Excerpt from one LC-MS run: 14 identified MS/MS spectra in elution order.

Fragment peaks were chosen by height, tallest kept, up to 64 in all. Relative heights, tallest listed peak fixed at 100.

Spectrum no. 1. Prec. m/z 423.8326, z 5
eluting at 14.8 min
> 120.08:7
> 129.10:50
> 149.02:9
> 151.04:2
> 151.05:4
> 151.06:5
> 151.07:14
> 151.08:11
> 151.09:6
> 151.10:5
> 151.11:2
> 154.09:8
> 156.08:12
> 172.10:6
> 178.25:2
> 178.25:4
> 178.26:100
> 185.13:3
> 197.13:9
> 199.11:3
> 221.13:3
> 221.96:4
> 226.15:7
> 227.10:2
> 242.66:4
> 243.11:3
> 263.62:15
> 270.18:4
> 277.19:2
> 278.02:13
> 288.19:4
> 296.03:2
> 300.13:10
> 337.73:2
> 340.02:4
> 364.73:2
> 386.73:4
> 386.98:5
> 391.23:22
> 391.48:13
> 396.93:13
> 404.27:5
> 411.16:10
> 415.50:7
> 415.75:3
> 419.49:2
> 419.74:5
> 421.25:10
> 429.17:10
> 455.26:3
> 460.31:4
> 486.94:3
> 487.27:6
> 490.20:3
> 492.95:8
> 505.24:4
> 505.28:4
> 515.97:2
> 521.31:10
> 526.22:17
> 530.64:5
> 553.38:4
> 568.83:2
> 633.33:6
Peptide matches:
#1 SSRSSKTFKPKKNIPEGSH	near certain
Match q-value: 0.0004; Order not shown by the fragments: S1-S5, T7-K9, P10-N13
What each peak is:
156.08: y1
243.11: y2
300.13: y3
429.17: y4
526.22: y5
263.62: y5^2
505.24: b5
633.33: b6
505.28: b9^2
492.95: b13^3
530.64: b14^3
411.16: y4-18
120.08: immonium F

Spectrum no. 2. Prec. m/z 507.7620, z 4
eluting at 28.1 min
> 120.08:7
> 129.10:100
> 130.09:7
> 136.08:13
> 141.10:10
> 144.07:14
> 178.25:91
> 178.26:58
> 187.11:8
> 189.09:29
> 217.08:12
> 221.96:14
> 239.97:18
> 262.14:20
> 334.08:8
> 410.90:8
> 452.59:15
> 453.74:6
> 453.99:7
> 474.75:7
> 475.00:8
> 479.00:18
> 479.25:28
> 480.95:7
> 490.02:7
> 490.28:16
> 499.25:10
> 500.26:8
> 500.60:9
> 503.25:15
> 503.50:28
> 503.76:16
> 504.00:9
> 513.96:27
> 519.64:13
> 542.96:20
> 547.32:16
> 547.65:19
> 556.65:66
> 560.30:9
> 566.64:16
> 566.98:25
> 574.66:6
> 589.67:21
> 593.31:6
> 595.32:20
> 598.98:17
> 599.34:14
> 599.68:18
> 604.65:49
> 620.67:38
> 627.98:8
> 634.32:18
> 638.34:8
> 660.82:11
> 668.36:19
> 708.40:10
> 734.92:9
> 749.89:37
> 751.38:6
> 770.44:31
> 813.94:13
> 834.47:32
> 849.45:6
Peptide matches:
#1 DTNAKYNSRAAQLYREK	near certain
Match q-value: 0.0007; Order not shown by the fragments: N7-Q12, Y14-E16
What each peak is:
595.32: y4
708.40: y5
668.36: y11^2
749.89: y12^2
500.26: y12^3
813.94: y13^2
542.96: y13^3
849.45: y14^2
566.64: y14^3
604.65: y15^3
453.74: y15^4
638.34: y16^3
479.00: y16^4
217.08: b2
660.82: b12^2
627.98: b16^3
129.10: y1-18
130.09: y1-17
189.09: a2
503.25: parent-18^4
503.50: parent-17^4
136.08: immonium Y
453.99: y15^4 isotope
479.25: y16^4 isotope
500.60: y12^3 isotope
503.76: parent-17^4 isotope
566.98: y14^3 isotope

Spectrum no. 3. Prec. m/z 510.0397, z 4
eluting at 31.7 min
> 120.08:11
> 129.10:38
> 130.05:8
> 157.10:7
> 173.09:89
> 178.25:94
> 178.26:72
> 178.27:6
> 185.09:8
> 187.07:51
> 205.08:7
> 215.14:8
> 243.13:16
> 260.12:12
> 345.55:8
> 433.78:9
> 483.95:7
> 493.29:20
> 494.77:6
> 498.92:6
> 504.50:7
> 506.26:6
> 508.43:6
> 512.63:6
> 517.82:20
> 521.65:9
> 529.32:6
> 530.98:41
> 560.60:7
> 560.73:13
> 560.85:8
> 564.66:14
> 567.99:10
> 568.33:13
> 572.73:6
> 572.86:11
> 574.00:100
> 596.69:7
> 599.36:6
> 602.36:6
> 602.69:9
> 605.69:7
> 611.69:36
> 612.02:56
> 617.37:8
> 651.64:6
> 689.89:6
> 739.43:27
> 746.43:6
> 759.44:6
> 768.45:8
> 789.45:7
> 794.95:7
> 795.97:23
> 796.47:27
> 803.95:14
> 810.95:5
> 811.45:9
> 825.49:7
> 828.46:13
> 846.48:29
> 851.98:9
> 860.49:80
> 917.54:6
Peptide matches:
#1 SPSPKRATKKEPAVLELEG	very likely
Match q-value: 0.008; Order not shown by the fragments: S1-P2, S3-A13, E18-G19
What each peak is:
205.08: y2
185.09: b2
689.89: b13^2
739.43: b14^2
493.29: b14^3
795.97: b15^2
530.98: b15^3
860.49: b16^2
574.00: b16^3
611.69: b17^3
187.07: y2-18
851.98: b16-17^2
157.10: a2
612.02: b17^3 isotope
796.47: b15^2 isotope

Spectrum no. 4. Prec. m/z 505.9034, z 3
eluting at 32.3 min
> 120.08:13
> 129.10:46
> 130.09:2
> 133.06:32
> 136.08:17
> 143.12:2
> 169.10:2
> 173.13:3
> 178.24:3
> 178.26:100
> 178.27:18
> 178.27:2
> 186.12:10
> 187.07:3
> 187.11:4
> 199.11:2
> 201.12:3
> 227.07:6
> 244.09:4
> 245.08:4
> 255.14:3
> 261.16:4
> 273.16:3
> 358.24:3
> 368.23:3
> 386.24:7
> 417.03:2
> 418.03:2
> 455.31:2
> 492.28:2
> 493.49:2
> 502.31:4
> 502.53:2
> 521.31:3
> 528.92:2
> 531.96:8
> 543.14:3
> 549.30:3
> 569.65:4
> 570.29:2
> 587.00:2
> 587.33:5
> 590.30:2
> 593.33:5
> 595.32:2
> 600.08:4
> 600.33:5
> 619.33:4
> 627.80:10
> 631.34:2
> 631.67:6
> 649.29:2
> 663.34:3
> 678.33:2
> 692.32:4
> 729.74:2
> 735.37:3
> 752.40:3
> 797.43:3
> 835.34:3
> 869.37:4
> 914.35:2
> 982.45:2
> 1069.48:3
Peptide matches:
#1 GKSIYGEKFEDEN	near certain
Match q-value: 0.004; Order not shown by the fragments: G1-K2, G6-E7, K8-E10
What each peak is:
133.06: y1
186.12: b2
273.16: b3
386.24: b4
549.30: b5
735.37: b7
570.29: b10^2
627.80: b11^2
692.32: b12^2
244.09: y2-18
245.08: y2-17
169.10: b2-17
255.14: b3-18
368.23: b4-18
358.24: a4
521.31: a5
492.28: int(KSIY)
120.08: immonium F
136.08: immonium Y

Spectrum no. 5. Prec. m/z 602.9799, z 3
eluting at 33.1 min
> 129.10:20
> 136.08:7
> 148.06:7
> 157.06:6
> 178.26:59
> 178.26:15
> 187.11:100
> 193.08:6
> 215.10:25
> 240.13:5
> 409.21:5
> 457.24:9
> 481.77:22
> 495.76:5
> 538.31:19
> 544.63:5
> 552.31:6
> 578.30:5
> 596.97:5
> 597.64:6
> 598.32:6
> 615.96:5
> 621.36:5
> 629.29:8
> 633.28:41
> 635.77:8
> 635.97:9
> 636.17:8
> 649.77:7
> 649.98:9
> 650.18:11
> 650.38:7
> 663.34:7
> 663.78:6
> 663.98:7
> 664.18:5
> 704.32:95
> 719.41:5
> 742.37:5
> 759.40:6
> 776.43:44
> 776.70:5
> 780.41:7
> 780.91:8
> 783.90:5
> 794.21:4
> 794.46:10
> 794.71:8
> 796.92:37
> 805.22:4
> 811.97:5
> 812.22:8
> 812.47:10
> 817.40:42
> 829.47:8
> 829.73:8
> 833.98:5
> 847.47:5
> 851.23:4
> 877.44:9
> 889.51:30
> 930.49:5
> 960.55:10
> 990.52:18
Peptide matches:
#1 DVGGKKEYLIAGKAEGDG	very likely
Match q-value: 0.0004; Order not shown by the fragments: D1-V2, G3-K5, K6-Y8, G12-G18
What each peak is:
633.28: y7
704.32: y8
817.40: y9
409.21: y9^2
930.49: y10
796.92: y16^2
215.10: b2
457.24: b5
877.44: b8
990.52: b9
495.76: b9^2
552.31: b10^2
759.40: y15-18^2
187.11: a2
136.08: immonium Y

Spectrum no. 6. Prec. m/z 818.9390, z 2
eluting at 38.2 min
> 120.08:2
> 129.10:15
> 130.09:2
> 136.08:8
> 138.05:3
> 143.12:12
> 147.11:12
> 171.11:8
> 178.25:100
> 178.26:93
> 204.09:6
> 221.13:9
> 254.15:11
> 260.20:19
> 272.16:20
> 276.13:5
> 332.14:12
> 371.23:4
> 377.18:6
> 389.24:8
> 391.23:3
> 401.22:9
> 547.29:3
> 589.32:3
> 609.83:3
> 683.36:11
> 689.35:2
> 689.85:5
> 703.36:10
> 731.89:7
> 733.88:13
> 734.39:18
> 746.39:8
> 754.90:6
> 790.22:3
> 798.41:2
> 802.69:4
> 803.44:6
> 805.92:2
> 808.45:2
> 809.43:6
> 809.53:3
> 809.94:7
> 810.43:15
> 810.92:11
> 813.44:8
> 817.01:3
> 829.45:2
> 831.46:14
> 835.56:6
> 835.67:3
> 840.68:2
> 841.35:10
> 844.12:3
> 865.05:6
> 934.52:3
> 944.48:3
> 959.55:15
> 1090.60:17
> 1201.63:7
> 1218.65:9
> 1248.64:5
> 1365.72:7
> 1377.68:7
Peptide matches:
#1 GLTFQMKKNAEELK	near certain
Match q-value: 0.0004; Order not shown by the fragments: G1-L2, A10-E11
What each peak is:
147.11: y1
260.20: y2
389.24: y3
589.32: y5
703.36: y6
831.46: y7
959.55: y8
1090.60: y9
1218.65: y10
609.83: y10^2
1365.72: y11
683.36: y11^2
733.88: y12^2
171.11: b2
272.16: b3
547.29: b5
934.52: b8
1248.64: b11
1377.68: b12
129.10: y1-18
130.09: y1-17
371.23: y3-18
813.44: y7-18
1201.63: y10-17
254.15: b3-18
401.22: b4-18
143.12: a2
809.94: parent-18^2
810.43: parent-17^2
276.13: int(FQ)
377.18: int(TFQ)
120.08: immonium F
734.39: y12^2 isotope

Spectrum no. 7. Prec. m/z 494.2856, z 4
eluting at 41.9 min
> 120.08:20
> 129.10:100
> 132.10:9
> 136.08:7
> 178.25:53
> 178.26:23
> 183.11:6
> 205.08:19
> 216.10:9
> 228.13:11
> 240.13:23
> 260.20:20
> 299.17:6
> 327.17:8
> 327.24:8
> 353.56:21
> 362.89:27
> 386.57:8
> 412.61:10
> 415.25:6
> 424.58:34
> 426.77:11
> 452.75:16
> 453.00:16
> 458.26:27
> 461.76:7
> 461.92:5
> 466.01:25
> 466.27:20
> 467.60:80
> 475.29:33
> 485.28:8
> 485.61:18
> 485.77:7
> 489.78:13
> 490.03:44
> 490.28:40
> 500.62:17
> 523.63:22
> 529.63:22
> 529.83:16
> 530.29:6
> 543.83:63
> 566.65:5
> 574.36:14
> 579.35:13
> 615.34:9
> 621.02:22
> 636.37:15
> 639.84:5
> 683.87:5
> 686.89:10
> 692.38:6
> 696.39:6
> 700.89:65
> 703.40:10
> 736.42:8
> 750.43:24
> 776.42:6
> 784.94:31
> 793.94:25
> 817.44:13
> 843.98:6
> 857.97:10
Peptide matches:
#1 ELRARLLPHANEVSQKI	near certain
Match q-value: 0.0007; Order not shown by the fragments: E1-L7, P8-H9
What each peak is:
132.10: y1
260.20: y2
574.36: y5
703.40: y6
817.44: y7
426.77: b7^2
543.83: b9^2
362.89: b9^3
579.35: b10^2
386.57: b10^3
636.37: b11^2
424.58: b11^3
700.89: b12^2
467.60: b12^3
750.43: b13^2
500.62: b13^3
793.94: b14^2
529.63: b14^3
857.97: b15^2
458.26: y4-17
692.38: b12-17^2
784.94: b14-18^2
489.78: parent-18^4
490.03: parent-17^4
216.10: int(SQ)
490.28: parent-17^4 isotope

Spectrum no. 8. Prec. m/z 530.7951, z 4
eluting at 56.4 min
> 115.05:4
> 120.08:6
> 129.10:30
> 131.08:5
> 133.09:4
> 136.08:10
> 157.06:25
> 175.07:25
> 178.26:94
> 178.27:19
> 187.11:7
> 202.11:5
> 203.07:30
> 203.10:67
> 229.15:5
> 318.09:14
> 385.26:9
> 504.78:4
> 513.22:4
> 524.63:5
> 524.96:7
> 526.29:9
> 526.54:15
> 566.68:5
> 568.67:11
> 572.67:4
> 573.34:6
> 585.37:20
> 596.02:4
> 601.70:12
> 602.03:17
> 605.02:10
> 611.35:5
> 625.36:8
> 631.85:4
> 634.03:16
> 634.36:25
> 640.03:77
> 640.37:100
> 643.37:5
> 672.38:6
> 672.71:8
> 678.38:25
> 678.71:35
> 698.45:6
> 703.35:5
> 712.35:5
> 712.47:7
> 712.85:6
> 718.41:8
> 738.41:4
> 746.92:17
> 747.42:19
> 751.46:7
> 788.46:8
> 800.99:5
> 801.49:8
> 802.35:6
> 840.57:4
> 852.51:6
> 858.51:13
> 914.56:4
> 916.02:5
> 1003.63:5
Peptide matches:
#1 SDDVKEQIYKLAKKGLTPS	near certain
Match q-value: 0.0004; Order not shown by the fragments: E6-Q7, I8-K10, A12-T17
What each peak is:
203.10: y2
801.49: y8
914.56: y9
788.46: y14^2
852.51: y15^2
568.67: y15^3
601.70: y16^3
678.38: y18^3
203.07: b2
318.09: b3
802.35: b7
640.03: b17^3
672.38: b18^3
175.07: a2
526.29: parent-18^4
526.54: parent-17^4
385.26: int(AKKG)
136.08: immonium Y
602.03: y16^3 isotope
640.37: b17^3 isotope
672.71: b18^3 isotope
678.71: y18^3 isotope

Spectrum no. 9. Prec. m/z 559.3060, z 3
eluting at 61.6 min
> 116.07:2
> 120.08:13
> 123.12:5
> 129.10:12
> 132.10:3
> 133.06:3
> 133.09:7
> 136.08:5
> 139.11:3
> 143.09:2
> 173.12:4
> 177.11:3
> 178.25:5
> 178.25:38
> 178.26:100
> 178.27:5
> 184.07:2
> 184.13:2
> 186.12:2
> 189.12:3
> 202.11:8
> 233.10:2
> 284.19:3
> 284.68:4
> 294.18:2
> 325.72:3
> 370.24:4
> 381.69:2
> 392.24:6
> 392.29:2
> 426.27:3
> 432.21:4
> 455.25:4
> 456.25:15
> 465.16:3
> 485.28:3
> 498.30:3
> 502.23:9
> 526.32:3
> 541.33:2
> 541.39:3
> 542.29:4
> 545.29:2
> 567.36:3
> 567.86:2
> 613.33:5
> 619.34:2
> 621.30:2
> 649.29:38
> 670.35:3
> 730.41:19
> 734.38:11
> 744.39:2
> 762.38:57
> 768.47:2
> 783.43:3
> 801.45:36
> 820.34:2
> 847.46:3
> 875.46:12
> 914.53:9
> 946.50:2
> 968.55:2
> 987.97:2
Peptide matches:
#1 RSEEFLIAGKLQDGL	near certain
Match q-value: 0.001; Order not shown by the fragments: R1-E4, G9-K10, Q12-D13
What each peak is:
132.10: y1
189.12: y2
432.21: y4
545.29: y5
730.41: y7
801.45: y8
914.53: y9
502.23: b4
649.29: b5
762.38: b6
381.69: b6^2
875.46: b7
946.50: b8
744.39: b13^2
783.43: y8-18
621.30: a5
734.38: a6
847.46: a7
186.12: int(GK)
370.24: int(KLQ)
120.08: immonium F

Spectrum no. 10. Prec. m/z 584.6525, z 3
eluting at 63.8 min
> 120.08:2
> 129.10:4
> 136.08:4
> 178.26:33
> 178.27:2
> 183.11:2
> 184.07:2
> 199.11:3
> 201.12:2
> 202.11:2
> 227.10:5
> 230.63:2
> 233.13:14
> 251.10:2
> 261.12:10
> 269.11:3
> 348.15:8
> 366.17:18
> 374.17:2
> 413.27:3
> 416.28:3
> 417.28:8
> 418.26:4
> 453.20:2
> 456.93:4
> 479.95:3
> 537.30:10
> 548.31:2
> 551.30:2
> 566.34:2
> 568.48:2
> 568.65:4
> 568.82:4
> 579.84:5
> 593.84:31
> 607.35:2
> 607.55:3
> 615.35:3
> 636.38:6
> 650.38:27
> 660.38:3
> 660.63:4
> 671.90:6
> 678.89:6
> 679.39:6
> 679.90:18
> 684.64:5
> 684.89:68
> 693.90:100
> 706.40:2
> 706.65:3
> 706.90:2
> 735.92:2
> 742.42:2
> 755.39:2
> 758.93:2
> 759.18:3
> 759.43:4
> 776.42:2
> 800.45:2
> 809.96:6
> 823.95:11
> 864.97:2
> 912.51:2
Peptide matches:
#1 SGPRRYTIAALLSPYS	very likely
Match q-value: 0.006; Order not shown by the fragments: S1-A10
What each peak is:
269.11: y2
366.17: y3
453.20: y4
537.30: b10^2
593.84: b11^2
650.38: b12^2
693.90: b13^2
742.42: b14^2
823.95: b15^2
251.10: y2-18
348.15: y3-18
684.89: b13-18^2
183.11: int(LS-18)
201.12: int(LS)
233.13: int(PY-28)
261.12: int(PY)
136.08: immonium Y

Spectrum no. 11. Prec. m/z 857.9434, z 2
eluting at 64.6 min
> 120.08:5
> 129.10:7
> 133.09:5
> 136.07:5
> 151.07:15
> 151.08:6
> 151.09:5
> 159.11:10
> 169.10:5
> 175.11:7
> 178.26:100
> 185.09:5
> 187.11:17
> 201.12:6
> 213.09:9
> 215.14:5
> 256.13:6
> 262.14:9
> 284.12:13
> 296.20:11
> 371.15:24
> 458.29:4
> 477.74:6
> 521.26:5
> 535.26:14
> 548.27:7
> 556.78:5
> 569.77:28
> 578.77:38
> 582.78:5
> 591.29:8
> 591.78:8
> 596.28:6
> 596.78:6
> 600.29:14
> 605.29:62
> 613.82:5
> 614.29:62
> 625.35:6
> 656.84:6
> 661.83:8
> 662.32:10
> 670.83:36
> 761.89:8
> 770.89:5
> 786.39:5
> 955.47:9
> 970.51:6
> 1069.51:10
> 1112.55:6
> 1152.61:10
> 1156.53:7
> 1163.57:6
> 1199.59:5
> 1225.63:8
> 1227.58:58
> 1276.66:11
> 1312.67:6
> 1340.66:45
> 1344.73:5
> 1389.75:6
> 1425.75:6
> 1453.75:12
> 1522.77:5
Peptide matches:
#1 DPASPLRM[+15.9949]ANSALISVG	near certain
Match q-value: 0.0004; Order not shown by the fragments: D1-P2, P5-A9, V16-G17
What each peak is:
175.11: y2
262.14: y3
1344.73: y13
213.09: b2
284.12: b3
371.15: b4
955.47: b9
1069.51: b10
535.26: b10^2
1156.53: b11
578.77: b11^2
1227.58: b12
614.29: b12^2
1340.66: b13
670.83: b13^2
1453.75: b14
770.89: b15^2
569.77: b11-18^2
1163.57: b12-64
605.29: b12-18^2
1276.66: b13-64
661.83: b13-18^2
662.32: b13-17^2
1389.75: b14-64
1522.77: b15-18
761.89: b15-18^2
185.09: a2
256.13: a3
1199.59: a12
1312.67: a13
1425.75: a14
159.11: int(SV-28)
169.10: int(PA)
187.11: int(SV)
201.12: int(IS)

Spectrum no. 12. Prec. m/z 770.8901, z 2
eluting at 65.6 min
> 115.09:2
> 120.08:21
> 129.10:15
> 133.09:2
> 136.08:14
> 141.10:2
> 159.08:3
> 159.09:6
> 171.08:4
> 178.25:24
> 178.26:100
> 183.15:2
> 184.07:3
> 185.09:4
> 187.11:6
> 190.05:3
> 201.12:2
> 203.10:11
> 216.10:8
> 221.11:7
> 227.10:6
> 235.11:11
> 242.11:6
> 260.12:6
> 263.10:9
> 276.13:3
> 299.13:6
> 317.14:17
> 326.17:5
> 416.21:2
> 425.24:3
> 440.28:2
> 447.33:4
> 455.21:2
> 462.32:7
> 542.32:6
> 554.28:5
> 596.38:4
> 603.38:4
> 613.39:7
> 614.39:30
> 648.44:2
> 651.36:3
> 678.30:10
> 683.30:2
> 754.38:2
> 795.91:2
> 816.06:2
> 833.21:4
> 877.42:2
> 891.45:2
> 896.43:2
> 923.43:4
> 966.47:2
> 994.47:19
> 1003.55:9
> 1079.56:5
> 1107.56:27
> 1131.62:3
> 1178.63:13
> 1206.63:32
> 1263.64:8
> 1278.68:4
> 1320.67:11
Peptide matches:
#1 DFFQGTRAALVGGTT	near certain
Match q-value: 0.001; Order not shown by the fragments: D1-F2, G5-A8
What each peak is:
221.11: y2
1003.55: y11
1131.62: y12
1278.68: y13
263.10: b2
923.43: b8
994.47: b9
1107.56: b10
554.28: b10^2
1206.63: b11
1263.64: b12
1320.67: b13
203.10: y2-18
260.12: y3-18
317.14: y4-18
416.21: y5-18
235.11: a2
966.47: a9
1079.56: a10
1178.63: a11
216.10: int(GGT)
120.08: immonium F

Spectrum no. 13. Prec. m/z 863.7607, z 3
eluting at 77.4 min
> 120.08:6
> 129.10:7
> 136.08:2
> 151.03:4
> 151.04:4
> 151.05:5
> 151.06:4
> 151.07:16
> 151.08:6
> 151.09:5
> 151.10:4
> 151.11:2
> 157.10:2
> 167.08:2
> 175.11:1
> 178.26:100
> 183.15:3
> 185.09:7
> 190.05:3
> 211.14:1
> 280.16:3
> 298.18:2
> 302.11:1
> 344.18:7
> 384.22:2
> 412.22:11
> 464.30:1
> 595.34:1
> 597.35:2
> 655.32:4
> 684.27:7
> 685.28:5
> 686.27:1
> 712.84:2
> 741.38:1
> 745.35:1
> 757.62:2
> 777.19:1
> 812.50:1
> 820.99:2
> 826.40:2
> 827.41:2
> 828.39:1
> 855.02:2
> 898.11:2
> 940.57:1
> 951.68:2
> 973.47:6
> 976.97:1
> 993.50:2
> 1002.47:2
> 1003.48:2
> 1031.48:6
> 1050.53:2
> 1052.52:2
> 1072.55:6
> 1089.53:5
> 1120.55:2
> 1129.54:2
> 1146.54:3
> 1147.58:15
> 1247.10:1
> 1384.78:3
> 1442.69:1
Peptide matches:
#1 PSLNPDGFEKAASQPGELKDWFVG	very likely
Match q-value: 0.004; Order not shown by the fragments: P1-S2, P5-F8, E9-Q14, P15-G16, E17-F22, V23-G24
What each peak is:
175.11: y2
993.50: y8
1147.58: y10
1089.53: y20^2
1146.54: y21^2
185.09: b2
298.18: b3
412.22: b4
828.39: b8
1442.69: b14
167.08: b2-18
280.16: b3-18
712.84: b14-18^2
157.10: a2
384.22: a4
120.08: immonium F

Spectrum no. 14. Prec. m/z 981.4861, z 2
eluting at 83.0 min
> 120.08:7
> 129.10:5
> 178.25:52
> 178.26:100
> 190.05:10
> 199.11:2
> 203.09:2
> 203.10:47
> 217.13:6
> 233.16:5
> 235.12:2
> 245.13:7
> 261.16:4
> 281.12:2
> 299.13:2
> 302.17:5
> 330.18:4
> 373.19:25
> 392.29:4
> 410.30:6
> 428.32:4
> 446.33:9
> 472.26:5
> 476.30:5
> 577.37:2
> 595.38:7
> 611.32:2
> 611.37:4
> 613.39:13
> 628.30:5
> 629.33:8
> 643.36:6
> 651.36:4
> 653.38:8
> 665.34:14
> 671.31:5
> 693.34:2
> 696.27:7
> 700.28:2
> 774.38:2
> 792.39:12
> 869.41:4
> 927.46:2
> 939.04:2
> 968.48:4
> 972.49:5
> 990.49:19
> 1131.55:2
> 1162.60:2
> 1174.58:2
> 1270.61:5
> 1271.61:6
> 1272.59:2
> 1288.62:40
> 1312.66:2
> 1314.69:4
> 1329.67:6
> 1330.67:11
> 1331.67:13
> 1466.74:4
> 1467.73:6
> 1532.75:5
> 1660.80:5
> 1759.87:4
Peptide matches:
#1 YPTPGLYPTPSNPFQVPS	very likely
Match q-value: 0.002; Order not shown by the fragments: Y1-L6, P8-T9, P10-S11, P13-F14, P17-S18
What each peak is:
203.10: y2
302.17: y3
629.33: b6
792.39: b7
990.49: b9
1174.58: b11
1288.62: b12
1532.75: b14
1660.80: b15
1759.87: b16
611.32: b6-18
774.38: b7-18
1270.61: b12-18
281.12: int(PSN-18)
299.13: int(PSN)
373.19: int(PFQ)
472.26: int(PFQV)
671.31: int(PSNPFQ)
120.08: immonium F
1271.61: b12-18 isotope

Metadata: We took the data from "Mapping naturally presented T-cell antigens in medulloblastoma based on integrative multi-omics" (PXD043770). Sample organism: Homo sapiens. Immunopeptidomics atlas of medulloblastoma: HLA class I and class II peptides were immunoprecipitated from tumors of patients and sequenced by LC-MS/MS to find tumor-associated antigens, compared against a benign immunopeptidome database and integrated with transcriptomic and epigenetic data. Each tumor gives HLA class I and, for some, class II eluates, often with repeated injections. Experimental condition: material: brain tumor tissue; clinical group: medulloblastoma; extract: HLA class II immunoprecipitation (Tü39 and L243). Keep in mind that nobody digested this sample with a protease before measuring it. Instrument used: Orbitrap Fusion Lumos. Fragmentation used: HCD.